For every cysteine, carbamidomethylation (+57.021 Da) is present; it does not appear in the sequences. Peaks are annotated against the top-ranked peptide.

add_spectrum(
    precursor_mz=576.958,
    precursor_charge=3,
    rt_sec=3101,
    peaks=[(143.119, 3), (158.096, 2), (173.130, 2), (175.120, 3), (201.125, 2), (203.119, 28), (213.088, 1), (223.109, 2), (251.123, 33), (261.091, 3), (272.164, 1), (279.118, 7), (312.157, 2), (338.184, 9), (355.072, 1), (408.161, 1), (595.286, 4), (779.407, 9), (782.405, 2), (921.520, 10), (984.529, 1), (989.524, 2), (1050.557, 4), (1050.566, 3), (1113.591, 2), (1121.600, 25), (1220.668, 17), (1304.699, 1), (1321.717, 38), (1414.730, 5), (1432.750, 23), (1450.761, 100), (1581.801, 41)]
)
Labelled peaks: y1 +R at 175.12, y2 +Y at 338.18, y4 +QE at 595.29, y6 +AL at 779.41, y7 +K[Methyl] at 921.52, y8 +E at 1050.56, y9 +A at 1121.60, y10 +V at 1220.67, y11 +T at 1321.72, y12 +E at 1450.76, y13 +M at 1581.80, b2 +FM at 279.12, b3 +E at 408.16, y11-17 at 1304.70, y12-18 at 1432.75, y13-18^2+ at 782.41, a2 at 251.12, int TV-28 at 173.13, int TV at 201.13, int ME at 261.09, int EK[Methyl] at 272.16
Hits:
* FMETVAEK[Methyl]ALQEYR - 90%
Molecular formula: C77H121N19O24S | Share of listed intensity explained: 87% | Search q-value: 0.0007 | Organism: Homo sapiens | Observed mass: 1727.852 Da | Stretches of unproven order: A9-L10, Q11-E12

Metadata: Organism: Homo sapiens. Recorded for this sample: material: laser-microdissected glomeruli (FFPE kidney biopsy); clinical group: dense deposit disease. Enzymatic digestion was performed using trypsin.